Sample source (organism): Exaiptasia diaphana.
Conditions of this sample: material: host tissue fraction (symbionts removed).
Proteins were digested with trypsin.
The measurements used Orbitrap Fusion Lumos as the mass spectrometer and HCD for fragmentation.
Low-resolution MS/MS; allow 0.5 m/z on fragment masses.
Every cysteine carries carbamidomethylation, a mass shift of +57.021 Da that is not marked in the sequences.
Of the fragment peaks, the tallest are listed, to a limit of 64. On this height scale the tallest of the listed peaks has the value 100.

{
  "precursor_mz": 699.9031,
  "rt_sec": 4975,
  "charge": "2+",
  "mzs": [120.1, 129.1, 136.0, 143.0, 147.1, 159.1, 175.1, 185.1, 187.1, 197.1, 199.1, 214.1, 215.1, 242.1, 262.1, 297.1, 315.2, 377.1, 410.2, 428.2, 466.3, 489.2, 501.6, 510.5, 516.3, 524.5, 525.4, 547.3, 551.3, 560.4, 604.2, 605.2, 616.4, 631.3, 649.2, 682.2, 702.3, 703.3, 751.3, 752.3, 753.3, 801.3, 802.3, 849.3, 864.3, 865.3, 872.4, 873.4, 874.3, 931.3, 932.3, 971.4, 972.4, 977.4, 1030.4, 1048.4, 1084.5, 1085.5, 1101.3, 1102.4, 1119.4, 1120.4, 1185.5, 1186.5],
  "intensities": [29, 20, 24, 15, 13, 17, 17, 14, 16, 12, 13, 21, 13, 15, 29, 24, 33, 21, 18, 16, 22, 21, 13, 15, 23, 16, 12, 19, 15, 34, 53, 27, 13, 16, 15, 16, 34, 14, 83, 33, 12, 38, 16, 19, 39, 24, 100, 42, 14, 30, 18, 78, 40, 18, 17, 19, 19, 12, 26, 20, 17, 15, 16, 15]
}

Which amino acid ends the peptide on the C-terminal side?
It is arginine (R).

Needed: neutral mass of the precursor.
By the relation M = (m/z − 1.00728) × 2, M is 1397.792 Da.

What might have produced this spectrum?
#1 VNTLVAVADELVR	firm

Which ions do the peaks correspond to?
872.4 y_8
971.4 y_9
873.4 y_8 13C
972.4 y_9 13C
801.3 y_7
702.3 y_6
315.2 b_3
297.1 b_3-H2O
516.3 y_4
214.1 b_2
1084.5 y_10
410.2 b_4-H2O
175.1 y_1
428.2 b_4
631.3 y_5
802.3 y_7 13C
1185.5 y_11
703.3 y_6 13C
1085.5 y_10 13C
197.1 b_2-NH3

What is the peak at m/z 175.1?
m/z 175.1 represents y_1, namely the last residue (R), charge 1+.

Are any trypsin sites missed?
No, none.

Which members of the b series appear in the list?
b2, b3 and b4.